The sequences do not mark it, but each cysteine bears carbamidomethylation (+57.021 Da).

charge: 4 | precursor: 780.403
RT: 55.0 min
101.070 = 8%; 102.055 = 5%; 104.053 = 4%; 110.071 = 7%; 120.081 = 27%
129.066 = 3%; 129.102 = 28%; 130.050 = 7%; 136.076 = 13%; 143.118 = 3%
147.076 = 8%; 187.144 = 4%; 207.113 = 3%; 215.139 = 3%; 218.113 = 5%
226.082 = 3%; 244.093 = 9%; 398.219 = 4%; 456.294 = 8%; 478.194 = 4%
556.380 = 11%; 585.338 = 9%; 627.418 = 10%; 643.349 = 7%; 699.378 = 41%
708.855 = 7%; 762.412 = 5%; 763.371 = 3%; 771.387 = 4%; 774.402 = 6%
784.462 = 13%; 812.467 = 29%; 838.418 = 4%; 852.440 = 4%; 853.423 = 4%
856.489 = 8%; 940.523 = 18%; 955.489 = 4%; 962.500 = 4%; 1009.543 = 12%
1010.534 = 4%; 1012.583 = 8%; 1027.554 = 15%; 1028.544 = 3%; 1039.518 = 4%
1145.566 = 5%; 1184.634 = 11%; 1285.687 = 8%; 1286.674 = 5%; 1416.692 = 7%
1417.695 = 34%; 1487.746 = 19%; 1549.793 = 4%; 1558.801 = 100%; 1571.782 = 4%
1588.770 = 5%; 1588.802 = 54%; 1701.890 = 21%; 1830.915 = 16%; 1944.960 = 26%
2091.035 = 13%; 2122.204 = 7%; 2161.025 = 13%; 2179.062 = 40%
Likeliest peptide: SRIVENLQSFNEITAMTGDGVNDAPALKK, firm
Formula: C133H220N38O46S | Monoisotopic mass: 3117.5765 Da | Cleavages seen: 18 of 28 | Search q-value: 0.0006 | Organism: Mus musculus
Assigned peaks:
556.380 y5
627.418 y6 +A
856.489 y8 +ND
1012.583 y10 +GV
1184.634 y12 +GD
1285.687 y13 +T
643.349 y13++
1416.692 y14 +M
708.855 y14++
1487.746 y15 +A
1588.802 y16 +T
1701.890 y17 +I
1830.915 y18 +E
1944.960 y19 +N
2179.062 y21 +SF
456.294 b4
585.338 b5 +E
699.378 b6 +N
812.467 b7 +L
940.523 b8 +Q
1027.554 b9 +S
1417.695 b12 +FNE
129.102 y1-H2O
1571.782 y16-NH3
2161.025 y21-H2O
1145.566 y22-NH3++
398.219 b7-NH3++
1009.543 b9-H2O
1010.534 b9-NH3
187.144 int(IT-CO)
215.139 int(IT)
226.082 int(EN-H2O)
244.093 int(EN)
478.194 int(SFNE)
101.070 Q immonium
102.055 E immonium
104.053 M immonium
120.081 F immonium

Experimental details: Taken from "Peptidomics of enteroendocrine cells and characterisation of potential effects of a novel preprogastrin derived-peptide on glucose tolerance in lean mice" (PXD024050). Organism: Mus musculus. Digestion protease: trypsin. MS used: Q Exactive.